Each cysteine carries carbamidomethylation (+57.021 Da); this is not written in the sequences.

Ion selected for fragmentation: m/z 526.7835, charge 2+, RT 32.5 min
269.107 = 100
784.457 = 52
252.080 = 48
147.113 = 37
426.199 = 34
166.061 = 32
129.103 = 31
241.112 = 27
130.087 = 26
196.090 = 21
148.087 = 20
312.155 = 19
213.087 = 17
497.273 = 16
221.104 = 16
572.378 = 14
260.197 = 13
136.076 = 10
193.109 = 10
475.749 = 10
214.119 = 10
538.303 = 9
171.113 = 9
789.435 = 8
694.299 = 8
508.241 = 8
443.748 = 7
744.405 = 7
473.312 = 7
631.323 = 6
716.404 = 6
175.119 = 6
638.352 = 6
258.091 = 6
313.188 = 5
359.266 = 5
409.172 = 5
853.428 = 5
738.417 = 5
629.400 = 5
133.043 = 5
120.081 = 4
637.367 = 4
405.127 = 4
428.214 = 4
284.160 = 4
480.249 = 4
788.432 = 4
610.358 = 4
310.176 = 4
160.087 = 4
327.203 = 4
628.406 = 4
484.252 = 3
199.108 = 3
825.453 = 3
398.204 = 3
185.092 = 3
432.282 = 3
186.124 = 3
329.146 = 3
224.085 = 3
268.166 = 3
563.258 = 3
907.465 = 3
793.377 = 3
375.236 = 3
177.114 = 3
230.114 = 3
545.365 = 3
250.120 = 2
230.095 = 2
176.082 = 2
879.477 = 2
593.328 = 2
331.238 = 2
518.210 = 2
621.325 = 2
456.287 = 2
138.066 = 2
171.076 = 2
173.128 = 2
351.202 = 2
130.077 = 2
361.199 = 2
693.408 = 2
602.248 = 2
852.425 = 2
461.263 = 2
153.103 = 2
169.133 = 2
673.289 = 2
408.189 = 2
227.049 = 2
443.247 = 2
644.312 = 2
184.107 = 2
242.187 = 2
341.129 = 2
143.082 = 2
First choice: MHPDVNVLK
Probability correct: 99%
Runners-up: -
Modifications: none
Theoretical neutral mass: 1051.5485 Da
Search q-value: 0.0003
Neutral mass: 1051.552 Da
Order not shown by the fragments: P3-D4
Ion assignments: 147.113 is y1; 260.197 is y2; 359.266 is y3; 473.312 is y4; 572.378 is y5; 784.457 is y7; 461.263 is y8 2+; 269.107 is b2; 694.299 is b6; 129.103 is y1-H2O; 130.087 is y1-NH3; 242.187 is y2-H2O; 456.287 is y4-NH3; 241.112 is a2; 312.155 is internal PDV; 313.188 is internal VNV; 327.203 is internal NVL; 329.146 is internal DVN; 426.199 is internal PDVN; 428.214 is internal DVNV; 638.352 is internal PDVNVL

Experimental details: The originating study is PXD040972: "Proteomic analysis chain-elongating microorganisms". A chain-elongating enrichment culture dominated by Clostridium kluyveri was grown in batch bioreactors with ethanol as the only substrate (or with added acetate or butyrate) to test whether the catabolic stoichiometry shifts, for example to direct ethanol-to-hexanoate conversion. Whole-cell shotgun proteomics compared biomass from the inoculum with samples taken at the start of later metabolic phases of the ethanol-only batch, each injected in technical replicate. Experimental condition: organism: Clostridium kluyveri-dominated enrichment culture; material: cell pellet; medium: mineral medium. Protease used: trypsin. Precursors were fragmented using HCD; instrument: Q Exactive.